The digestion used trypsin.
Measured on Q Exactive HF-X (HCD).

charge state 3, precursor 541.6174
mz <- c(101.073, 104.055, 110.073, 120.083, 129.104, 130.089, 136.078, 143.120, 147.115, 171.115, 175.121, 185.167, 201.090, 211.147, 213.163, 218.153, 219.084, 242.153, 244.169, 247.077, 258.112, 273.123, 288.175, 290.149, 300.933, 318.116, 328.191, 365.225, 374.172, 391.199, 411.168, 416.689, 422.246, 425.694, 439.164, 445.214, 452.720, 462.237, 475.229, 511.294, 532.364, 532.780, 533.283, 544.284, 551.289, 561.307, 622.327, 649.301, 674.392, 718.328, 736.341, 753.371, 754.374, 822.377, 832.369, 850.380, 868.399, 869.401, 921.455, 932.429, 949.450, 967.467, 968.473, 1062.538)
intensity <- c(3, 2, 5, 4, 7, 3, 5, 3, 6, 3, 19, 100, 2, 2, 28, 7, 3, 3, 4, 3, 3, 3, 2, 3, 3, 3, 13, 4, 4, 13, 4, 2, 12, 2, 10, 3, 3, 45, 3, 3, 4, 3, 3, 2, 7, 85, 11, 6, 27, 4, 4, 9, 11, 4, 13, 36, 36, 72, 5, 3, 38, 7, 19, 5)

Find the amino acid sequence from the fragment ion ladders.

The precursor m/z of 541.6174 at charge 3+ translates to a neutral mass of 1621.830 Da.

Series: y; read from: C-terminus; start: water plus a proton (19.018):
y1 175.121: +156.103 = R
y2 290.149: +115.028 = D
y3 391.199: +101.050 = T
y4 462.237: +71.038 = A
y5 561.307: +99.070 = V
y6 674.392: +113.085 = L/I
From the end of the y ladder to the whole peptide (MH+): 948.45 = a gap, left open

The b series goes from the N-terminus, and its starting value is a proton (1.007):
b(n) 439.164: +438.157 = a gap, left open
b(n) 649.301: +210.137 = a gap consistent with L/I + P
b(n) 736.341: +87.040 = S
b(n) 850.380: +114.039 = N
b(n) 949.450: +99.070 = V
b(n) 1062.538: +113.088 = L/I

Together the steps give <gap 438.157><gap 210.137>SNVLVATDR, with each open stretch written as its mass. L is written for L/I.

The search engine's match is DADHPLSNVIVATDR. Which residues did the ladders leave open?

DADH weighs 438.150, for the gap of 438.157.
PL weighs 210.137, for the gap of 210.137.
The whole peptide comes to 1621.806 Da, against 1621.830 measured.

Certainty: high
What each peak is: 110.073 = imm(H); 143.120 = internal VA-CO; 171.115 = internal VA; 175.121 = y1+; 211.147 = internal PL; 273.123 = y2-NH3+; 290.149 = y2+; 374.172 = y3-NH3+; 391.199 = y3+; 411.168 = a4+; 416.689 = b8-H2O++; 425.694 = b8++; 439.164 = b4+; 445.214 = y4-NH3+; 462.237 = y4+; 475.229 = b9++; 511.294 = internal PLSNV; 544.284 = y5-NH3+; 561.307 = y5+; 649.301 = b6+; 674.392 = y6+; 718.328 = b7-H2O+; 736.341 = b7+; 832.369 = b8-H2O+; 850.380 = b8+; 921.455 = a9+; 932.429 = b9-NH3+; 949.450 = b9+; 1062.538 = b10+
Further peaks fit a co-eluting peptide: IVDMAEGFAK, charge 2, m/z 540.78; its peaks: 147.115 = y1+; 213.163 = b2+; 218.153 = y2+; 328.191 = b3+; 365.225 = y3+; 422.246 = y4+; 551.289 = y5+; 622.327 = y6+; 753.371 = y7+; 868.399 = y8+; 967.467 = y9+